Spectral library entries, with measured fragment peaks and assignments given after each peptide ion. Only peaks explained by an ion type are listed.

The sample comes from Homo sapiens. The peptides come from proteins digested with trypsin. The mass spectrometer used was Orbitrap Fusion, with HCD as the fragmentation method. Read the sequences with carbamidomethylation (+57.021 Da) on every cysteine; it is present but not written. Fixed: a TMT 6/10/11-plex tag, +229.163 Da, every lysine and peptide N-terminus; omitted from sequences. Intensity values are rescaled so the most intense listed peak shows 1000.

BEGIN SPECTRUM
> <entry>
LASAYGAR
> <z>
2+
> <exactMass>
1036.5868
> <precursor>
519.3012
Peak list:
863.486, 405 (b7)
835.488, 156 (a7)
792.447, 943 (b6)
735.425, 481 (b5)
707.429, 145 (a5)
695.348, 959 (y7)
624.310, 322 (y6)
572.361, 921 (b4)
554.351, 88 (b4-H2O)
544.366, 113 (a4)
537.278, 113 (y5)
510.296, 339 (precursor-H2O++)
501.324, 312 (b3)
466.240, 76 (y4)
449.214, 176 (y4-NH3)
414.291, 275 (b2)
343.254, 507 (b1)
315.259, 332 (a1)
303.177, 85 (y3)
286.151, 312 (y3-NH3)
230.170, 1000 (intact tag)
229.130, 178 (y2-NH3)
175.119, 926 (y1)
158.092, 392 (y1-NH3)
136.076, 406 (immonium Y)
112.087, 105 (immonium R-NH3)
END SPECTRUM
Probability: 99%

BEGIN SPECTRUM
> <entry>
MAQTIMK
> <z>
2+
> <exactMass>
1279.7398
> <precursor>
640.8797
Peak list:
920.544, 484 (y6)
905.480, 225 (b6)
849.508, 228 (y5)
774.438, 324 (b5)
756.427, 60 (b5-H2O)
746.444, 69 (a5)
721.448, 326 (y4)
661.355, 315 (b4)
633.360, 118 (a4)
632.373, 208 (precursor-H2O++ iso1)
631.876, 154 (precursor-H2O++)
620.401, 219 (y3)
560.306, 268 (b3)
532.313, 56 (a3)
507.316, 357 (y2)
432.248, 259 (b2)
404.252, 74 (a2)
376.275, 475 (y1)
361.211, 432 (b1)
333.216, 187 (a1)
230.170, 1000 (intact tag)
END SPECTRUM
Probability: 99%

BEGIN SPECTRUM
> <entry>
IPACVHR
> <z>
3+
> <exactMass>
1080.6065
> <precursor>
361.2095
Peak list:
739.366, 22 (y6)
671.376, 43 (b4)
643.380, 45 (a4)
642.313, 73 (y5)
571.277, 202 (y4)
554.250, 37 (y4-NH3)
511.344, 246 (b3)
483.349, 79 (a3)
440.306, 80 (b2)
411.246, 188 (y3)
397.165, 26 (internal-CVH)
394.219, 20 (y3-NH3)
343.254, 1000 (b1)
315.259, 232 (a1)
312.177, 248 (y2)
295.151, 95 (y2-NH3)
294.167, 35 (y2-H2O)
237.135, 51 (internal-VH)
230.170, 317 (intact tag)
175.119, 364 (y1)
158.092, 58 (y1-NH3)
157.108, 18 (y1-H2O)
156.592, 55 (y2++)
133.043, 209 (immonium C(cam))
112.087, 27 (immonium R-NH3)
110.071, 515 (immonium H)
END SPECTRUM
Probability: 99%

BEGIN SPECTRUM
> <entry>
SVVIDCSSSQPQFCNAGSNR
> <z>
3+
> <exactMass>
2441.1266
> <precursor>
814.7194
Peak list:
1365.596, 37 (y12)
1292.636, 87 (b10)
1274.625, 57 (b10-H2O)
1164.581, 61 (b9)
1150.506, 1000 (y10)
1146.566, 84 (b9-H2O)
1133.479, 78 (y10-NH3)
1077.547, 67 (b8)
1059.532, 53 (b8-H2O)
1053.452, 93 (y9)
1036.433, 62 (y9-NH3)
990.514, 120 (b7)
972.503, 53 (b7-H2O)
925.395, 296 (y8)
903.482, 153 (b6)
875.485, 45 (a6)
778.326, 180 (y7)
743.451, 439 (b5)
630.782, 37 (y11-H2O++)
628.423, 348 (b4)
618.295, 98 (y6)
575.756, 129 (y10++)
567.244, 45 (y10-NH3++)
515.339, 450 (b3)
504.253, 81 (y5)
433.215, 109 (y4)
416.270, 131 (b2)
373.186, 37 (internal-PQF)
317.202, 35 (b1)
276.064, 41 (internal-DC)
230.170, 89 (intact tag)
229.118, 49 (internal-ID)
226.118, 148 (internal-QP)
216.098, 35 (internal-SQ)
175.119, 85 (y1)
133.043, 71 (immonium C(cam))
101.071, 37 (immonium Q)
END SPECTRUM
Probability: 99%

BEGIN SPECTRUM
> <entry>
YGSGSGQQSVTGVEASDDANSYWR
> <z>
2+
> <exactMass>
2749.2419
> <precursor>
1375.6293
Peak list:
1954.877, 165 (b18)
1839.859, 138 (b17)
1756.773, 138 (y16)
1669.751, 128 (y15)
1637.788, 70 (b15)
1570.681, 424 (y14)
1566.757, 155 (b14)
1469.630, 322 (y13)
1437.718, 238 (b13)
1412.611, 108 (y12)
1409.719, 76 (a13)
1366.623, 497 (precursor-H2O++)
1338.654, 174 (b12)
1313.540, 285 (y11)
1295.525, 57 (y11-H2O)
1281.626, 205 (b11)
1184.496, 353 (y10)
1180.580, 317 (b10)
1162.567, 89 (b10-H2O)
1152.586, 107 (a10)
1113.460, 173 (y9)
1081.511, 360 (b9)
1063.500, 77 (b9-H2O)
1053.513, 95 (a9)
1026.430, 95 (y8)
994.482, 309 (b8)
966.485, 105 (a8)
911.400, 666 (y7)
893.393, 48 (y7-H2O)
866.421, 321 (b7)
838.429, 138 (a7)
796.374, 1000 (y6)
738.363, 105 (b6)
725.336, 71 (y5)
708.309, 60 (y5-NH3)
681.343, 159 (b5)
653.348, 98 (a5)
611.293, 165 (y4)
594.310, 129 (b4)
537.287, 163 (b3)
524.262, 64 (y3)
450.255, 129 (b2)
393.234, 255 (b1)
365.239, 157 (a1)
361.199, 77 (y2)
344.172, 103 (y2-NH3)
230.170, 488 (intact tag)
175.119, 236 (y1)
159.091, 52 (immonium W)
158.093, 50 (y1-NH3)
END SPECTRUM
Probability: 99%